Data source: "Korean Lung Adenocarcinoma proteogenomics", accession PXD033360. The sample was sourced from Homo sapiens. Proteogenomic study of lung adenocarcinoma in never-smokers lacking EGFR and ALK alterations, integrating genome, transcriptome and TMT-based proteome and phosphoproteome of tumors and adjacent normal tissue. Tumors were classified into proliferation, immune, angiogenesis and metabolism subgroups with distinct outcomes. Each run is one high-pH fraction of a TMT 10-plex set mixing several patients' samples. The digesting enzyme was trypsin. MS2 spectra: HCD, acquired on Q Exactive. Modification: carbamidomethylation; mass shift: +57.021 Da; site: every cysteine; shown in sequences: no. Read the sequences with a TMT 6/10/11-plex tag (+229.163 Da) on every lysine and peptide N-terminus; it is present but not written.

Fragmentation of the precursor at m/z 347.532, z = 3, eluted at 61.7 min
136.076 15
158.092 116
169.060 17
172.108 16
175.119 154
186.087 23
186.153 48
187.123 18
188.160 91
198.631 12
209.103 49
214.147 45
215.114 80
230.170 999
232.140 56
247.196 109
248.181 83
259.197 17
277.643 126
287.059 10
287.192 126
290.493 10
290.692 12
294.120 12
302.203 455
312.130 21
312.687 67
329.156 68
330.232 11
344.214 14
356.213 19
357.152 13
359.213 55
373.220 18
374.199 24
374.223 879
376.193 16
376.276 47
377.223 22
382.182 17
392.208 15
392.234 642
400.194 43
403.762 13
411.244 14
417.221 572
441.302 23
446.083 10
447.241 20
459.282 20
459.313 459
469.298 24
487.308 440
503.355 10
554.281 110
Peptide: GSLHANGR (99%)
PTMs: only the fixed ones; Molecular formula: C40[13C]4H74N15[15N]O13; Monoisotopic mass: 1039.5726 Da; Share of listed intensity explained: 69%; From protein: Ceruloplasmin (CP, P00450); Residues: 563-570; Taxon: Homo sapiens; Order taken from the database: A5-N6
Marked peaks: 158.092: y1-NH3, 175.119: y1, 186.087: int AN, 209.103: int HA, 215.114: y2-NH3, 230.170: tag ion, 232.140: y2, 259.197: a1, 277.643: y5^2+, 287.192: b1, 312.687: b4^2+, 329.156: y3-NH3, 356.213: b2-H2O, 374.223: b2, 400.194: y4-NH3, 417.221: y4, 459.313: a3, 469.298: b3-H2O, 487.308: b3, 554.281: y5